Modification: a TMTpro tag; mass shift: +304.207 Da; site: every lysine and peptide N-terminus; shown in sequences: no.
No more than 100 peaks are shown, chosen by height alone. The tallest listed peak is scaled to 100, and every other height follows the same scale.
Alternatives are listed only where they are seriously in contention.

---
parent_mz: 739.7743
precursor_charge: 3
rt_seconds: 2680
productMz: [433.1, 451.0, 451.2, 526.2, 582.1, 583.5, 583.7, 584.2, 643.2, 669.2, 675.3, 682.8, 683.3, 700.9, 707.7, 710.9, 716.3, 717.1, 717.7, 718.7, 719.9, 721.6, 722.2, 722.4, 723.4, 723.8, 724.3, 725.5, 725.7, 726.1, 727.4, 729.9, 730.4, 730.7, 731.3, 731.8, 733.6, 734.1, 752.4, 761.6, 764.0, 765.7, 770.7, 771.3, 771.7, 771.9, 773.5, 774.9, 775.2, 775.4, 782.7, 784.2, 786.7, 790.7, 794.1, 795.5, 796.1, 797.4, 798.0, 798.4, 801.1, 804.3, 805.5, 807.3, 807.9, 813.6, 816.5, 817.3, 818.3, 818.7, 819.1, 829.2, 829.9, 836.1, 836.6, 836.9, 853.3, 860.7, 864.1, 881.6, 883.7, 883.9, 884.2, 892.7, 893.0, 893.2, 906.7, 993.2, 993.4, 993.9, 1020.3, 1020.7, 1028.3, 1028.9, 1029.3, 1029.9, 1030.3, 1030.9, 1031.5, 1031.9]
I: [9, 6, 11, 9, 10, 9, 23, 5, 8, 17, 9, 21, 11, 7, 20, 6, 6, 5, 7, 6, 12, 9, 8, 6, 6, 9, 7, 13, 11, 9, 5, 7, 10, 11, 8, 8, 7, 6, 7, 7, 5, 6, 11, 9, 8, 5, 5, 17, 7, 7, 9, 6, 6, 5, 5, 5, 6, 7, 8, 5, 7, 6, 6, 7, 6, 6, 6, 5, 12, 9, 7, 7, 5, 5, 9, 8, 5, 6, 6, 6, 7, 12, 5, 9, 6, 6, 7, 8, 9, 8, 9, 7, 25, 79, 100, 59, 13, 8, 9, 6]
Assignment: QIEQEKLASMK
ID confidence: firm
Alternative assignments: none in contention
PTMs: only the fixed ones | Elemental formula: C79[13C]21H172N18[15N]6O28S | Calculated mass: 2216.3020 Da | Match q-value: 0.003 | Protein match: Serine/arginine repetitive matrix protein 1 (SRRM1, Q8IYB3) | Location: 135-145 | Taxon: Homo sapiens | Neutral mass: 2216.301 Da
Assignments: 433.1 b1; 451.2 y1; 582.1 y2; 643.2 y6^2; 669.2 y3; 675.3 b3; 682.8 b6^2; 707.7 y7^2; 774.9 b8^2; 818.3 b9^2; 836.6 y9^2; 883.9 b10^2 or y10-H2O^2; 892.7 y10^2

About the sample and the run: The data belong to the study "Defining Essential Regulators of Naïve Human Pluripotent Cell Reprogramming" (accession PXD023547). Organism(s): Homo sapiens. Recorded for this sample: material: pluripotent stem cell chromatin; extract: anti-PCGF3+5 chromatin immunoprecipitation (RIME). Digestion enzyme: trypsin. How were the spectra acquired? On Orbitrap Fusion Lumos, using CID. Fragment tolerance: 0.5 m/z.